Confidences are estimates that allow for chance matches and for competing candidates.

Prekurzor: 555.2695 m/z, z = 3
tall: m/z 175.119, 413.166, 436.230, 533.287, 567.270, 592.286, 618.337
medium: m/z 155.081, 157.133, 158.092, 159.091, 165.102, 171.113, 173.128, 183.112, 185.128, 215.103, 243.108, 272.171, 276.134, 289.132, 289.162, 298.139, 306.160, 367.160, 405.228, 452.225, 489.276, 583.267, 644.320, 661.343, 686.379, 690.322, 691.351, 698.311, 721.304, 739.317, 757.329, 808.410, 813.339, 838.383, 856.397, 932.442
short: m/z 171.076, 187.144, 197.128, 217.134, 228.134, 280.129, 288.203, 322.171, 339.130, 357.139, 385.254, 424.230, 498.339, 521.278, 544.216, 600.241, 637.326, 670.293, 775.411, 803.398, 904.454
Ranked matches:
* SLNHMSSVFQQVMR, 90%
Chemical formula: C70H114N22O21S2
Calculated mass: 1662.7970 Da
Precursor mass error: -6.2 ppm
Share of listed intensity explained: 35%
Cleavages seen: 10 of 13
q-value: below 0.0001
Protein: Aminotransferase family protein (SPO1370, Q5LTP3)
Protein's organism: Ruegeria pomeroyi
Measured neutral mass: 1662.787 Da
Annotated peaks: 175.119 y1, 306.160 y2, 405.228 y3, 533.287 y4, 661.343 y5, 808.410 y6, 452.225 b4, 583.267 b5, 670.293 b6, 757.329 b7, 856.397 b8, 158.092 y1-NH3, 289.132 y2-NH3, 644.320 y5-NH3, 183.112 b2-H2O, 298.139 b3-NH3, 739.317 b7-H2O, 838.383 b8-H2O, 173.128 a2, 424.230 a4

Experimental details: Species in the dataset: Alteromonas macleodii and Ruegeria pomeroyi DSS-3. Sample details: strain: DSS-3; material: cells; medium: acetate. Proteins were cut into peptides with trypsin. Data acquired on Orbitrap Fusion.